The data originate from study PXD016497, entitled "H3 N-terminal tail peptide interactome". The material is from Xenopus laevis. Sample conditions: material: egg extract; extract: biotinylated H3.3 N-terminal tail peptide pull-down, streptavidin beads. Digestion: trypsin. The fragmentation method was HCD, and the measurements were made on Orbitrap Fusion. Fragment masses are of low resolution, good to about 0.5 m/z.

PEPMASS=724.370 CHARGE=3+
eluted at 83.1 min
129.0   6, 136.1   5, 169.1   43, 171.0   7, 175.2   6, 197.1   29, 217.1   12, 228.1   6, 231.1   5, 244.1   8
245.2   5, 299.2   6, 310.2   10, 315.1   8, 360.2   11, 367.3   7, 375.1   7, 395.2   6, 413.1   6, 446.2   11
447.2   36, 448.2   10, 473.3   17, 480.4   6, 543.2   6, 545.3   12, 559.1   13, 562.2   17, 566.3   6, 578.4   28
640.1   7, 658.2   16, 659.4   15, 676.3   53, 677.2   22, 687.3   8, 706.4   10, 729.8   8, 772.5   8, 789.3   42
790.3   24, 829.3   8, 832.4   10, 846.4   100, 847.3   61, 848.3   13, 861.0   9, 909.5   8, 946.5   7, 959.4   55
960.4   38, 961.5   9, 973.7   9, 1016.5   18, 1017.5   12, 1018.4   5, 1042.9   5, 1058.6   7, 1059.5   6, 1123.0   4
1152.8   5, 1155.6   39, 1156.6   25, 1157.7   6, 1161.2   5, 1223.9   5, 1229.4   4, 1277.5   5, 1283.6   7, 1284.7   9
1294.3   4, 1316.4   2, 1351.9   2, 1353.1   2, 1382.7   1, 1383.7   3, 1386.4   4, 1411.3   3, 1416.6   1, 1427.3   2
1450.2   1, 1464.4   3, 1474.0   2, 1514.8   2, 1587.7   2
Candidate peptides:
1) IMDQAVMVGAPVIGLNDSGGAR (prob. 99%)
Mods: none
Monoisotopic mass: 2170.0875 Da
Matched intensity: 61%
Backbone bonds with an ion: 12 of 21
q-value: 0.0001
What each peak is: y1 = 175.2, a2 = 217.1, y4 or b3 = 360.2, y5 = 447.2, y5 isotope = 448.2, b9^2 = 473.3, y10^2 = 480.4, y6-NH3 = 545.3, b5 = 559.1, y6 = 562.2, y12^2 = 578.4, b6 = 658.2, y7 = 676.3, y7 isotope = 677.2, y8 or b7 = 789.3, y9-NH3 = 829.3, y9 = 846.4, y9 isotope = 847.3, y10 = 959.4, y10 isotope = 960.4, b10 = 1016.5, b10 isotope = 1017.5, y11 = 1058.6, y12 = 1155.6, y12 isotope = 1156.6, y14 = 1283.6